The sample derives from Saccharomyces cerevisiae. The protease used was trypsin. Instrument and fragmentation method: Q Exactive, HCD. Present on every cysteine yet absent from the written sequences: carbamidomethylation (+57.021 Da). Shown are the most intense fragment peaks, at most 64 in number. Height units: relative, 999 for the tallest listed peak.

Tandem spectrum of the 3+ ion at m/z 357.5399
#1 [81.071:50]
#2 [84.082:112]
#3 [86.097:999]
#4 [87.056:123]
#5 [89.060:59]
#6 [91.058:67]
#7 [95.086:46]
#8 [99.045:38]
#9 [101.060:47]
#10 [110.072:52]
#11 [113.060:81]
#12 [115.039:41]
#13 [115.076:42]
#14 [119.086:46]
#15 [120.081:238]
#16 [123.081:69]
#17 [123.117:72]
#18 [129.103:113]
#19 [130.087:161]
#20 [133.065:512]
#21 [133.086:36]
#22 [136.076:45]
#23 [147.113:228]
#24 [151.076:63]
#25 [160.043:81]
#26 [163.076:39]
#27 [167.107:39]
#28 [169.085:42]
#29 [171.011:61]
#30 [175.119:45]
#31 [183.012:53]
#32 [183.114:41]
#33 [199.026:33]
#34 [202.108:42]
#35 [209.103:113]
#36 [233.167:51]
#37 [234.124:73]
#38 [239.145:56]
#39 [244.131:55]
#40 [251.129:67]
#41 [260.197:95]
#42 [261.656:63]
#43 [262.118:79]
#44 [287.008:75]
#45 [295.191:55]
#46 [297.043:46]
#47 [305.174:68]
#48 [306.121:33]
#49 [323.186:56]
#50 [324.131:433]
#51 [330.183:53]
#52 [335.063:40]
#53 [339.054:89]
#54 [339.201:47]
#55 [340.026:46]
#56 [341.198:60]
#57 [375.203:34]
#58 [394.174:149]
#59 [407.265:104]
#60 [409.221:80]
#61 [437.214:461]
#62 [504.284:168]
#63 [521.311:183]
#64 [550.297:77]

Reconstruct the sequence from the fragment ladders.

Since the precursor at m/z 357.5399 has charge 3+, its neutral mass is 1069.598 Da.

Beginning at water plus a proton (19.018), read the y ions from the C-terminus:
y1 147.113: +128.095 = K
y2 260.197: +113.084 = L/I
y3 407.265: +147.068 = F
y4 521.311: +114.046 = N
Last y -> MH+ (whole peptide): 549.29 = an unassigned stretch

Start at 1.007 (a proton) and follow the b series from the N-terminus:
b2 209.103: +208.096 = a gap that may be A + H (this step gives no order)
b3 324.131: +115.028 = D
b4 437.214: +113.083 = L/I
b5 550.297: +113.083 = L/I

The steps fix <208.096>DLLNFLK, where a mass stands for residues that they leave open. Leu and Ile weigh the same, so both are written L.

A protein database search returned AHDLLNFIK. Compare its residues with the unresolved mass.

208.096 = AH (calculated 208.096)
Peptide mass: 1069.592 Da (calculated).

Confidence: 99%
Ion assignments:
immonium K-NH3: 84.082
immonium L/I: 86.097
immonium N: 87.056
immonium H: 110.072
immonium F: 120.081
y1-H2O: 129.103
y1-NH3: 130.087
y1: 147.113
b2: 209.103
internal-NF-CO: 234.124
y2: 260.197
internal-NF: 262.118
b3-H2O: 306.121
b3: 324.131
internal-LNF: 375.203
y3: 407.265
a4: 409.221
b4: 437.214
y4-NH3: 504.284
y4: 521.311
b5: 550.297